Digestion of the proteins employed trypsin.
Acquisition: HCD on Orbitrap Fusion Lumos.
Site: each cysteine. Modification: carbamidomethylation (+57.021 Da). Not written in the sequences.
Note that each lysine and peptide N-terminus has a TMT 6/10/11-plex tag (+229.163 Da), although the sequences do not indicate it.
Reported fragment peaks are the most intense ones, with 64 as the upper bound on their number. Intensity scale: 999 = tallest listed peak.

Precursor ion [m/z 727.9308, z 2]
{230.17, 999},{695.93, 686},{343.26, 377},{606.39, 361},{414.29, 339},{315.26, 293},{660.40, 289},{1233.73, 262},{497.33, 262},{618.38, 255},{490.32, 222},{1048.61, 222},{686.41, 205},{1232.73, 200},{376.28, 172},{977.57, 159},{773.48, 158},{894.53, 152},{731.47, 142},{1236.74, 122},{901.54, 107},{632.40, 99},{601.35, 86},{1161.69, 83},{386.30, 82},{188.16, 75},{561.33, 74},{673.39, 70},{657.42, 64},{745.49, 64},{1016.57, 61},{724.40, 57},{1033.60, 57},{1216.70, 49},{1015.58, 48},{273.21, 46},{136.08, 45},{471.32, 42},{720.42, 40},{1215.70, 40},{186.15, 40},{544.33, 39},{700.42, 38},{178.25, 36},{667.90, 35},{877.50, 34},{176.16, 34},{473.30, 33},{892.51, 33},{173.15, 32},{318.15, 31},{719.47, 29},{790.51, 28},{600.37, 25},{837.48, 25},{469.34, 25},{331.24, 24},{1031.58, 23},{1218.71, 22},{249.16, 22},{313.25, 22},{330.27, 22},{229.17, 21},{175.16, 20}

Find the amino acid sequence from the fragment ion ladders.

Converting the precursor at m/z 727.9308 (2+) to neutral mass gives 1453.847 Da.

Take water plus a proton (19.018) as the start and read the y series from the C-terminus:
y1 376.28: +357.26 = K(+229.16)
y2 490.32: +114.04 = N
y3 618.38: +128.06 = Q
y4 731.47: +113.09 = L/I
y5 894.53: +163.06 = Y
From the last y ion to the whole peptide (MH+): 560.32 = residues not identified by this step

The b-ion series, read from the N-terminus, with a start of 1.007 (one proton):
b1 343.26: +342.25 = L/I with the terminal +229.16
b2 414.29: +71.03 = A
b3 561.33: +147.04 = M(+15.99)
b4 724.40: +163.07 = Y
b5 837.48: +113.08 = L/I
Delta (MH+ - H2O - last b): 599.36 = residues not identified by this step

Record: peptide LAM(+15.99)YIQNK, matched; mass 1453.837 Da, calculated. Caveat: nothing in these steps tells L from I.

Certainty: 99%
Ions assigned: 230.17 intact tag, 695.93 prec-64(2+), 343.26 b1, 414.29 b2, 315.26 a1, 660.40 b4-64, 497.33 b3-64, 618.38 y3, 490.32 y2, 1048.61 y7-64, 376.28 y1, 977.57 y6-64, 773.48 b5-64, 894.53 y5, 731.47 y4, 901.54 b6-64, 601.35 y3-17, 386.30 a2, 561.33 b3, 724.40 b4, 1015.58 b7-64, 136.08 immonium Y, 877.50 y5-17, 473.30 y2-17, 600.37 y3-18, 837.48 b5